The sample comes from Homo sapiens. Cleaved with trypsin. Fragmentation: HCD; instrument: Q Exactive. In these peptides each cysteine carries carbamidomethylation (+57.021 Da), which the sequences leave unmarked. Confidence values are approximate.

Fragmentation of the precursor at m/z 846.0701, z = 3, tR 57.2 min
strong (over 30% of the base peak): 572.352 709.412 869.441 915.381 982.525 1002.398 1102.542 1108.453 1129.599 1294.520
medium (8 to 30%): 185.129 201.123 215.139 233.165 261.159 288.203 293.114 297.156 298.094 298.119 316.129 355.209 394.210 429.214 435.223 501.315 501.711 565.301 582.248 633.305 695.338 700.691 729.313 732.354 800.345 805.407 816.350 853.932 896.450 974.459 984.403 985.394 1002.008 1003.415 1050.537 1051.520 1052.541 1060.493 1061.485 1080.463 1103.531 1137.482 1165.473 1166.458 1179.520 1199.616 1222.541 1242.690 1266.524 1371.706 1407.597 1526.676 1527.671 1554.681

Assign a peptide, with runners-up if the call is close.
ADARQEEDSYEIFICHANVIR
Confidence: very strong, 99%

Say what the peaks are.
233.165,internal-IF-CO
261.159,internal-IF
288.203,y2
293.114,internal-YE
355.209,y6++
435.223,y7++
501.315,y4
501.711,b9++
565.301,y9++
572.352,y5
709.412,y6
800.345,b7
869.441,y7
915.381,b8
982.525,y8
984.403,b9-H2O
985.394,b9-NH3
1129.599,y9
1137.482,a10
1165.473,b10
1242.690,y10
1266.524,a11
1294.520,b11
1371.706,y11
1407.597,b12
1526.676,a13
1527.671,a13 13C
1554.681,b13

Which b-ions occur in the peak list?
b7, b8, b9, b10, b11, b12 and b13.

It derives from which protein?
Serine/threonine-protein phosphatase PGAM5, mitochondrial (PGAM5, Q96HS1), residues 215 to 235.

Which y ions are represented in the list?
y2, y4, y5, y6, y7, y8, y9, y10 and y11.